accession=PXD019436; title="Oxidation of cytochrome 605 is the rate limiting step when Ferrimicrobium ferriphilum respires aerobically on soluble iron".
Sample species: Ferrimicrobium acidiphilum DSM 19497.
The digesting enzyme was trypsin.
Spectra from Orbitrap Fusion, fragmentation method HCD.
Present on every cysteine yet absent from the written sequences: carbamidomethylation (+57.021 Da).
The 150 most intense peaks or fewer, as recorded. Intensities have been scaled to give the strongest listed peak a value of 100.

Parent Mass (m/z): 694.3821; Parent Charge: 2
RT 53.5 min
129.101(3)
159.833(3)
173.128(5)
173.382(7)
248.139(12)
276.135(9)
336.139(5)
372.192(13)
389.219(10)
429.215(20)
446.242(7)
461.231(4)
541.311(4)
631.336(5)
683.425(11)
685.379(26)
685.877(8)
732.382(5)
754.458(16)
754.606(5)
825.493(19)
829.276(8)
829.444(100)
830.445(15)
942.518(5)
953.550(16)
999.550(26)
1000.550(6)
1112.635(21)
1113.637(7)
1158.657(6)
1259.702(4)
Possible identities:
1) QFLGLPTVADAQK [99%]
Calculated monoisotopic mass: 1386.7507 Da; Matched intensity: 75%; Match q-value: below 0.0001; Protein: eCIS core domain-containing protein (FEAC_20660, A0A0D8FTE9); Protein's organism: Ferrimicrobium acidiphilum; Order not shown by the fragments: P6-T7, V8-A9, D10-K13
Annotated peaks:
829.44	y8
685.38	precursor-H2O^2+
999.55	y10
1112.64	y11
429.22	b4-NH3
830.45	y8 isotope
372.19	b3-NH3
248.14	a2
389.22	b3
276.14	b2
685.88	precursor-H2O^2+ isotope
1113.64	y11 isotope
446.24	b4
1000.55	y10 isotope
942.52	y9
631.34	y6
541.31	b5-H2O
1259.70	y12
461.23	y4
129.10	y1-H2O